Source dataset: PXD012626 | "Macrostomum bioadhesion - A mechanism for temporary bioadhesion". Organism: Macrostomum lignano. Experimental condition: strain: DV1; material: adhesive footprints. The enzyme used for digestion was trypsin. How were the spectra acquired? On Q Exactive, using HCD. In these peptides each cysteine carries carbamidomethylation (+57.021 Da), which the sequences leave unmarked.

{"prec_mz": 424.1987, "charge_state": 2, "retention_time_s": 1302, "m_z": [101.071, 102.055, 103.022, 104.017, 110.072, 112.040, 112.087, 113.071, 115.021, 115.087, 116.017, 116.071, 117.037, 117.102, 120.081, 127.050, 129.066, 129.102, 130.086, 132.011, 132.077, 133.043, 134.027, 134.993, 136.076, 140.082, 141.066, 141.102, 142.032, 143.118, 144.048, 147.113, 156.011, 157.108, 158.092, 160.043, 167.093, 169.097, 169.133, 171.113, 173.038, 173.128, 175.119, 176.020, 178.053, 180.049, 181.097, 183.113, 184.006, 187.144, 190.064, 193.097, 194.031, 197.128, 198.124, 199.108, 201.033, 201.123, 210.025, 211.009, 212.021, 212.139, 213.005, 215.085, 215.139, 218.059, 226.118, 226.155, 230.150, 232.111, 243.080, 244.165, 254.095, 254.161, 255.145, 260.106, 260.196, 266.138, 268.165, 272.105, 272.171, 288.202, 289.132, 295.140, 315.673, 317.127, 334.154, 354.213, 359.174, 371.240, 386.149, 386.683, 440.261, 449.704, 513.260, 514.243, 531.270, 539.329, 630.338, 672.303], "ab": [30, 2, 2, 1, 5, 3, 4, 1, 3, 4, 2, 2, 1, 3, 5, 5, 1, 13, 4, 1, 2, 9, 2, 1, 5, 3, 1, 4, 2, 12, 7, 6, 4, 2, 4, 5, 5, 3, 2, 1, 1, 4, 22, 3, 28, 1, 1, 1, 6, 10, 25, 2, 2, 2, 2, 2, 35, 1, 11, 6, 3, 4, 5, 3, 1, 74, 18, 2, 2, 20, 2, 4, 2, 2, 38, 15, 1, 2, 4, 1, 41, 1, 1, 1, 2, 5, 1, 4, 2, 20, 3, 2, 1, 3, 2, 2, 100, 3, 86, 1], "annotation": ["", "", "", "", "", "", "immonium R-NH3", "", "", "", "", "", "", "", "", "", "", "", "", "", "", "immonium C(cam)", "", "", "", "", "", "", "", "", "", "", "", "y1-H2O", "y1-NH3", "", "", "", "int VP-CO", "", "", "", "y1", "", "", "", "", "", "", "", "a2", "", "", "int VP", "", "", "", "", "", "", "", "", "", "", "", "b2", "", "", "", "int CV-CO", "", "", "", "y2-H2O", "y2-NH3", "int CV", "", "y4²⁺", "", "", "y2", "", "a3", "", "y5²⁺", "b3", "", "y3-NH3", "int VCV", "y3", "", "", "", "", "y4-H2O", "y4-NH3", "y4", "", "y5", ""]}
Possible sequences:
1) GCVCVPR 98%
Modifications: only the fixed ones; Theoretical neutral mass: 846.3840 Da; Precursor mass error: -1.4 ppm; Matched intensity: 59%; Cleavages seen: 5 of 6; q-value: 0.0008